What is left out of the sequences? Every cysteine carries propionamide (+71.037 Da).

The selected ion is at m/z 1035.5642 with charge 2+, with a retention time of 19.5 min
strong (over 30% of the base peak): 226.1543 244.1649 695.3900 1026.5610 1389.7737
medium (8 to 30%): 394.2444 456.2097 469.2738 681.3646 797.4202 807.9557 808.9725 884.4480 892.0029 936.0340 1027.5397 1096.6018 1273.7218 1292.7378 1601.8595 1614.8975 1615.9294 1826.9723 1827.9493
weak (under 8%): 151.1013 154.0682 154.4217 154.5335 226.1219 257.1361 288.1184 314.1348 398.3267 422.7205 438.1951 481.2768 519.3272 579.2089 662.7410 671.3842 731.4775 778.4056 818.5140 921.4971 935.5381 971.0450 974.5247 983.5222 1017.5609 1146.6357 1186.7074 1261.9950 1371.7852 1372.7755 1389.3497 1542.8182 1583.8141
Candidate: EASPAPKPPVLVSPSGSPQPK - firm, 99%
Modified residues: none; Chemical formula: C93H152N24O29; Precursor mass error: -0.9 ppm; Intensity explained: 79%; Bonds covered: 12 of 20; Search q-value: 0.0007; Protein: Junctional sarcoplasmic reticulum protein 1 (Jsrp1, Q3MI48); Position in protein: 173-193; Taxon: Mus musculus; Observed mass: 2069.114 Da
Explained peaks:
244.1649: y2
469.2738: y4
797.4202: y8
884.4480: y9
983.5222: y10
1096.6018: y11
1292.7378: y13
1389.7737: y14
695.3900: y14++
1614.8975: y16
807.9557: y16++
892.0029: y18++
935.5381: y19++
971.0450: y20++
288.1184: b3
456.2097: b5
681.3646: b7
778.4056: b8
974.5247: b10
1273.7218: b13
1601.8595: b17
1826.9723: b19
226.1543: y2-H2O
1371.7852: y14-H2O
438.1951: b5-H2O
1583.8141: b17-H2O
1026.5610: precursor-H2O++
394.2444: int. PAPK
519.3272: int. PKPPV
936.0340: y19++ M+1

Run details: The sample analysed here came from Mus musculus. Conditions of this sample: strain: C2C12A2 myoblast subclone; material: small extracellular vesicles (exosomes) from culture supernatant; extract: ultracentrifugation exosome pellet, SDS-PAGE in-gel trypsin digest. Enzyme used for proteolysis: trypsin. Fragmentation: HCD; instrument: Orbitrap Exploris 240.